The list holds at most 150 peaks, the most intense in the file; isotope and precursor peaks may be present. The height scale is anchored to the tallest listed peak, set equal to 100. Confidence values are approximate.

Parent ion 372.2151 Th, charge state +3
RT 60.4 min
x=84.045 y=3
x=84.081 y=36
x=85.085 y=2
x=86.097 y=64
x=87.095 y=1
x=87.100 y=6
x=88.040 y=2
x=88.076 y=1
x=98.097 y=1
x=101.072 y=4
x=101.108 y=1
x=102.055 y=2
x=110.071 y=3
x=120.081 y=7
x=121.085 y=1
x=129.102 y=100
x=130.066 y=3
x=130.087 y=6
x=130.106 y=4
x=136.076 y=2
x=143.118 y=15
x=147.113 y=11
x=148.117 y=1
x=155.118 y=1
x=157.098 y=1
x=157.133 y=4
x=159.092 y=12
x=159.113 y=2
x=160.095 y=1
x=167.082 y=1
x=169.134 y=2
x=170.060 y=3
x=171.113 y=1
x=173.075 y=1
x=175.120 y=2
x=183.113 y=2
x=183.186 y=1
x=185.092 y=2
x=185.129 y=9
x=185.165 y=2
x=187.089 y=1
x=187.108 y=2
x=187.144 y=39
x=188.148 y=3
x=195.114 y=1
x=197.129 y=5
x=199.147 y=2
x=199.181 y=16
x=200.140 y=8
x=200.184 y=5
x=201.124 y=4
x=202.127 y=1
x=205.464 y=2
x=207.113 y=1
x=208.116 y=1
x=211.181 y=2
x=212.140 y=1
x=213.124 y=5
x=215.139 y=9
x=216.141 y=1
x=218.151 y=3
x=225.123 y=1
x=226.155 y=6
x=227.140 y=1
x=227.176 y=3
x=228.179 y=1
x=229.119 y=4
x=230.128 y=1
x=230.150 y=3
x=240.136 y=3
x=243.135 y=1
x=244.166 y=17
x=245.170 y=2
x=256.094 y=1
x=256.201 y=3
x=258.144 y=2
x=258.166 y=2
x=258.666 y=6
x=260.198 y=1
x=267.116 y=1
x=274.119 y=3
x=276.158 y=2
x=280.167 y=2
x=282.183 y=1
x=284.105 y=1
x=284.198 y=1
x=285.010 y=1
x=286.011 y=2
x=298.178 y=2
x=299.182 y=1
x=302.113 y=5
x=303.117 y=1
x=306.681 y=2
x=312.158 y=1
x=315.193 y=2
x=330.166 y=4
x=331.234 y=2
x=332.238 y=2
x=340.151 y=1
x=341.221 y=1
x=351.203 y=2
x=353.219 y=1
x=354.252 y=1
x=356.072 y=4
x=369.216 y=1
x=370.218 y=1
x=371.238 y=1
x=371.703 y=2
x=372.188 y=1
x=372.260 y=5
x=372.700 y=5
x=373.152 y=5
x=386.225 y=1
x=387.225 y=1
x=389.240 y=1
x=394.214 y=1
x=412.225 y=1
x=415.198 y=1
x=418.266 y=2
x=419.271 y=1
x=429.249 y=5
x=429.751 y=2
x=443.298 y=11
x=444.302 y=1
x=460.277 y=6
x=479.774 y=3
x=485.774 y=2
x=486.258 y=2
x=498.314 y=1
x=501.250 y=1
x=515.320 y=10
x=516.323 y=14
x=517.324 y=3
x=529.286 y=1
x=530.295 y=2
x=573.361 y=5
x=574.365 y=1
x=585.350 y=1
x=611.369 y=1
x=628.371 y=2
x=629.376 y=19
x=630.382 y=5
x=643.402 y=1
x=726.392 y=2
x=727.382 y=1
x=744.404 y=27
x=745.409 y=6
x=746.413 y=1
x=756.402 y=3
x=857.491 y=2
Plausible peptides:
  [Carbamidomethyl]-VTLDWAKPK: 90%
Modifications: carbamidomethylation on the N-terminus
Elemental formula: C52H83N13O14
Error: +4.7 ppm
Backbone bonds with an ion: 7 of 8
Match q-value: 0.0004
Protein's organism: Homo sapiens
Order taken from the database: A6-K7
Fragment ions: [(147.113, "y1"), (244.166, "y2"), (443.298, "y4"), (629.376, "y5"), (315.193, "y5^2+"), (744.404, "y6"), (857.491, "y7"), (429.249, "y7^2+"), (479.774, "y8^2+"), (157.098, "b1"), (258.144, "b2"), (486.258, "b4"), (130.087, "y1-NH3"), (226.155, "y2-H2O"), (227.140, "y2-NH3"), (354.252, "y3-H2O"), (306.681, "y5-NH3^2+"), (726.392, "y6-H2O"), (727.382, "y6-NH3"), (240.136, "b2-H2O"), (353.219, "b3-H2O"), (129.102, "a1"), (230.150, "a2"), (187.144, "internal-TL-CO"), (197.129, "internal-TL-H2O"), (200.140, "internal-AK"), (201.124, "internal-LD-CO"), (215.139, "internal-TL"), (229.119, "internal-LD"), (274.119, "internal-DW-CO"), (302.113, "internal-DW"), (312.158, "internal-TLD-H2O"), (330.166, "internal-TLD"), (373.152, "internal-DWA"), (415.198, "internal-LDW"), (501.250, "internal-DWAK"), (84.081, "imm. K-NH3"), (86.097, "imm. L/I"), (88.040, "imm. D"), (101.108, "imm. K"), (159.092, "imm. W"), (85.085, "imm. K-NH3 iso1"), (87.100, "imm. L/I iso1"), (130.106, "a1 iso1"), (148.117, "y1 iso1"), (160.095, "imm. W iso1"), (188.148, "internal-TL-CO iso1"), (202.127, "internal-LD-CO iso1"), (216.141, "internal-TL iso1"), (245.170, "y2 iso1"), (303.117, "internal-DW iso1"), (429.751, "y7^2+ iso1"), (444.302, "y4 iso1"), (630.382, "y5 iso1"), (745.409, "y6 iso1"), (746.413, "y6 iso2")]

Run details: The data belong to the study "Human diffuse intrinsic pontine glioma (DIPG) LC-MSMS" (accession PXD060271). The sample analysed here came from Homo sapiens. Experimental condition: material: cells; extract: anti-Flag immunoprecipitation. Cleaved with trypsin. How were the spectra acquired? On Q Exactive HF, using HCD.